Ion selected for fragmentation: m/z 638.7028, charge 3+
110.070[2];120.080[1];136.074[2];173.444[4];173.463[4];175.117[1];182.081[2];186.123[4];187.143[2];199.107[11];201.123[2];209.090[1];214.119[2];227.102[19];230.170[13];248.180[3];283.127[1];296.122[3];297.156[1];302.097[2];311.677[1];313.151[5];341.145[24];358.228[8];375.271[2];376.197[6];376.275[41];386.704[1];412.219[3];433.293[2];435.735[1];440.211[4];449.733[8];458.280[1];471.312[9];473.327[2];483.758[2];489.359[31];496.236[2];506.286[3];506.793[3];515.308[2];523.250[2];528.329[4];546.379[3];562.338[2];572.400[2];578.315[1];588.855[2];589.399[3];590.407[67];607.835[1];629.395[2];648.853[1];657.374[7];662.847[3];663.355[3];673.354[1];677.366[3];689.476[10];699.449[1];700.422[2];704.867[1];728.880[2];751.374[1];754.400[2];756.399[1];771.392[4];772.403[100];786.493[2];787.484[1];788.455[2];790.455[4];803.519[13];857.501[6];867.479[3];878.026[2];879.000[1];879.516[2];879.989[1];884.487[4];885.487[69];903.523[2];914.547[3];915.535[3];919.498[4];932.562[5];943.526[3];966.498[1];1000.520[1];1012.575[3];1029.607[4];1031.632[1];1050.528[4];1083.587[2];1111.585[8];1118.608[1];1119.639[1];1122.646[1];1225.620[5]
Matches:
1) [TMT6plex]-QIGEDLPENVTLK[TMT6plex] | 0.99
Molecular formula: C79[13C]8H146N18[15N]2O27; Precursor error: -0.5 ppm; Share of listed intensity explained: 77%; Cleavages seen: 12 of 12; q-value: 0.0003; From protein: Omega-6 fatty acid desaturase, chloroplastic (FAD6, P46312); Protein's organism: Arabidopsis thaliana; Observed mass: 1913.087 Da
Peak annotations:
internal NV-CO: 186.123
internal PE-CO: 199.107
internal VT: 201.123
internal PE-H2O: 209.090
internal NV: 214.119
internal PE: 227.102
cleaved tag: 230.170
internal GED: 302.097
internal PEN: 341.145
b1: 358.228
y1: 376.275
internal PENV: 440.211
b2: 471.312
y2: 489.359
y7-NH3++: 506.793
y7++: 515.308
b3: 528.329
y3-H2O: 572.400
y3: 590.407
b4: 657.374
y4: 689.476
b5-H2O: 754.400
b5: 772.403
y5-NH3: 786.493
y5: 803.519
b6-H2O: 867.479
b6: 885.487
y6-H2O: 914.547
y6-NH3: 915.535
y6: 932.562
y7-NH3: 1012.575
y7: 1029.607
a8: 1083.587
b8: 1111.585
b9: 1225.620

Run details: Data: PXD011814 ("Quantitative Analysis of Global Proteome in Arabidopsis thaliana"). Sample species: Arabidopsis thaliana. Conditions of this sample: material: seedling. Proteins were digested with trypsin. Spectra were recorded on Q Exactive using HCD fragmentation.